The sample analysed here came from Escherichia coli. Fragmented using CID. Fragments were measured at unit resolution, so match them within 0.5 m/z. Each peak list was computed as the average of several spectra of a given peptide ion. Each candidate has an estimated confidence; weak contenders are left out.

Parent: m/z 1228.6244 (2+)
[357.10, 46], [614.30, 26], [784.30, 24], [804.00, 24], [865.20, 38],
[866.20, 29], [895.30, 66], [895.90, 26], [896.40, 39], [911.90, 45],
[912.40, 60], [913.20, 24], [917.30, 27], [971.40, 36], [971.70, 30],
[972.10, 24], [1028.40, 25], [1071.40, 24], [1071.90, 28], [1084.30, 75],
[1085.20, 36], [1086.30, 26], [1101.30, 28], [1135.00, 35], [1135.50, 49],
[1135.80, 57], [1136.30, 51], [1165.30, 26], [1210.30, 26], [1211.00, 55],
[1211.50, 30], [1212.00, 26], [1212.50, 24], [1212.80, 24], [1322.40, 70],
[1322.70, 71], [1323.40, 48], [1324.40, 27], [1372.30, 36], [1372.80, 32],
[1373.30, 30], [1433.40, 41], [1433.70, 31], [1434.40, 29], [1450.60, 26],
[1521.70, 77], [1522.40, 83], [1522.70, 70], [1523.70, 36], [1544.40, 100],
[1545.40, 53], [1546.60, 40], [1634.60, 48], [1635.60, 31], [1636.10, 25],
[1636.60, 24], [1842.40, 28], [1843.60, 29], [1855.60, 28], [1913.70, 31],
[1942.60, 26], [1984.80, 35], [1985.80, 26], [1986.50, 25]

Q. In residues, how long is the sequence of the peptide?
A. Its length is 25 residues.

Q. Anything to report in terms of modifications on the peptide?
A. The answer is no.

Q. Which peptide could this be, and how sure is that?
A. SVGASLSGYIAQTHGDQGLAADPIK
Confidence: 0.99

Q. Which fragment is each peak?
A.
357.10 → y3
614.30 → y6
784.30 → y8
804.00 → b9-H2O
865.20 → b18 2+
912.40 → y9
917.30 → b10-H2O
971.40 → y19 2+
1028.40 → y20 2+
1071.90 → y21 2+
1084.30 → y11
1085.20 → y11 isotope
1135.80 → y23 2+
1322.70 → y13
1372.30 → b14
1450.60 → y14
1521.70 → y15
1544.40 → b16
1545.40 → b16 isotope
1634.60 → y16
1635.60 → y16 isotope
1913.70 → b20
1984.80 → b21
1985.80 → b21 isotope

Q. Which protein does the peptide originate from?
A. Glutamate synthase [NADPH] large chain (gltB, P09831), residues 1243 to 1267.

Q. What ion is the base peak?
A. The ion at m/z 1544.40 is b16, corresponding to the first 16 residues (SVGASLSGYIAQTHGD), charge 1+.

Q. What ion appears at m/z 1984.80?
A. m/z 1984.80 corresponds to b21, i.e. the first 21 residues (SVGASLSGYIAQTHGDQGLAA), charge 1+.